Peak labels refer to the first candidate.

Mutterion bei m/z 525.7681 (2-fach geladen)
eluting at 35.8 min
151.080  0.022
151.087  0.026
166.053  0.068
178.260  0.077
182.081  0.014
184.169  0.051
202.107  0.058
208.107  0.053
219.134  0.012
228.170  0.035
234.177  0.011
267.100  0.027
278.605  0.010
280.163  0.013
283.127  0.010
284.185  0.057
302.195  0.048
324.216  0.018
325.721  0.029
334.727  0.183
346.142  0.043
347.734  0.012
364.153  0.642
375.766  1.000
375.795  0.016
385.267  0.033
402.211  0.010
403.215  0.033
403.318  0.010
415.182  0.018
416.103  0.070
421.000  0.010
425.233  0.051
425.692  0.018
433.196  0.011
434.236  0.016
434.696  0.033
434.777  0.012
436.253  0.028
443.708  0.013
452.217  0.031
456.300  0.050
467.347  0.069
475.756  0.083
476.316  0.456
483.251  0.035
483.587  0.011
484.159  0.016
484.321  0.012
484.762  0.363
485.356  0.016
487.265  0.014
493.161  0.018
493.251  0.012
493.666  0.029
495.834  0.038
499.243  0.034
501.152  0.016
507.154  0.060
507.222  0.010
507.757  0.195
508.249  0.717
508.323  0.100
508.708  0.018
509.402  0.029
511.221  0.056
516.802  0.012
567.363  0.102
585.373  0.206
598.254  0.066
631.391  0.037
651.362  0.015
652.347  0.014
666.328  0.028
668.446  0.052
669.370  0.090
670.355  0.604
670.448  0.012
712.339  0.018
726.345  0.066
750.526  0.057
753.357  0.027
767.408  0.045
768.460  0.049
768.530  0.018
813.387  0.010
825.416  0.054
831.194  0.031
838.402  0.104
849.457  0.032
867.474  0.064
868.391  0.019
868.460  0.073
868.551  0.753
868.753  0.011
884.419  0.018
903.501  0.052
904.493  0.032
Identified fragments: {"166.05": "y1 +M(+15.99)", "267.10": "y2 +T", "364.15": "y3 +P", "511.22": "y4 +F", "598.25": "y5 +S", "726.35": "y6 +K", "825.42": "y7 +V", "346.14": "y3-H2O", "208.11": "b2-H2O", "436.25": "b4-NH3", "669.37": "b6-H2O", "670.36": "b6-NH3", "767.41": "b7-NH3", "867.47": "b8-H2O", "868.46": "b8-NH3", "434.24": "b8-H2O²⁺"}
Ranking:
#1 QPVKSFPTM(+15.99) (0.99)
Modified residues: oxidation on M9; Molecular formula: C47H75N11O14S; Calculated mass: 1049.5216 Da; Bonds covered: 7 of 8; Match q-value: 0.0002; Source protein: Protein virilizer homolog (VIRMA, Q69YN4); Organism: Homo sapiens; Neutral mass: 1049.522 Da; Stretches of unproven order: Q1-P2

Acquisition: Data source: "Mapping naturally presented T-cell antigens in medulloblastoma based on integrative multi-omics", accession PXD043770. This sample is of Homo sapiens origin. No protease was added before measurement. Acquisition details: instrument Orbitrap Fusion Lumos, fragmentation CID.